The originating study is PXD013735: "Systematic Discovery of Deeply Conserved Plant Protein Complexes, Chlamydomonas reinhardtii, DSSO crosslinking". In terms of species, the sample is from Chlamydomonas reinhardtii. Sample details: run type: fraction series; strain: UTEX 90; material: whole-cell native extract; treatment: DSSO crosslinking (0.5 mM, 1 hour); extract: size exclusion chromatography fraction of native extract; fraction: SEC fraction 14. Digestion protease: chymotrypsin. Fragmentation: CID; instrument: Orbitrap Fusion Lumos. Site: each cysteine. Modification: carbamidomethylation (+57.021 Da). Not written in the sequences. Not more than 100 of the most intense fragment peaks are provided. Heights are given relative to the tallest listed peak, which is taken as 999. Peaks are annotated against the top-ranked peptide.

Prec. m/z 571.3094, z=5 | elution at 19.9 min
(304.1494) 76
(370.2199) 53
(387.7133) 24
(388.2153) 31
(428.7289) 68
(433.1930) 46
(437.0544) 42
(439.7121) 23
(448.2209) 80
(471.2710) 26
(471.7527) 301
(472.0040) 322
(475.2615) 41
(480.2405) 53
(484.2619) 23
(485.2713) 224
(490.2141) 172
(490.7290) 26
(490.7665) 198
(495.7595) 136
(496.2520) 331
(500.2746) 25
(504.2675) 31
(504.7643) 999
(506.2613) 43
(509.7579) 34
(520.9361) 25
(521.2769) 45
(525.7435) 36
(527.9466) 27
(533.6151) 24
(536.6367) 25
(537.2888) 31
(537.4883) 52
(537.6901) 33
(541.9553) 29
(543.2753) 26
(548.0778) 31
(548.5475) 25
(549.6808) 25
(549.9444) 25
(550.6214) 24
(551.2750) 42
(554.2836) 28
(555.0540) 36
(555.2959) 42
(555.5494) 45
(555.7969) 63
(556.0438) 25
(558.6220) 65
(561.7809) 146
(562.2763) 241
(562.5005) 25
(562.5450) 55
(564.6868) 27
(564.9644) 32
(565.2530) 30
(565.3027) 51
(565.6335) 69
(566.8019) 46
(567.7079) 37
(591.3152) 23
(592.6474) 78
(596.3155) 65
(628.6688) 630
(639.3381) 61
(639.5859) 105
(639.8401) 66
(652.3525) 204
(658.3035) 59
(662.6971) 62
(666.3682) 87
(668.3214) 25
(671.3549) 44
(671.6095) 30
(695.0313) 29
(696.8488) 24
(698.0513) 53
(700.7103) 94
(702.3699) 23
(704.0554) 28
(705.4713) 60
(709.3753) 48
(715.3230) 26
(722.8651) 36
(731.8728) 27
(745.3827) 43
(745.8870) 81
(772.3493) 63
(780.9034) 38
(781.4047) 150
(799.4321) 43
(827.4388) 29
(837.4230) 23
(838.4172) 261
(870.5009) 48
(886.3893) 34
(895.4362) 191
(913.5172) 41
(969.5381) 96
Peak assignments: {"475.26": "y5", "387.71": "y8++ +NGK", "722.87": "y15++", "837.42": "y17++ +TK", "558.62": "y17+++", "596.32": "y18+++ +I", "628.67": "y19+++ +P", "666.37": "y20+++ +L", "537.29": "y27^5", "428.73": "b9++", "969.54": "b10 +L", "485.27": "b10++", "567.71": "precursor-H2O^5", "537.49": "y27^5 iso1", "537.69": "y27^5 iso2"}
Proposed peptide: GLKGAKDADLPITKGPQTTGENGKGGSVR
Certainty: favoured, 80%
Observed mass: 2851.511 Da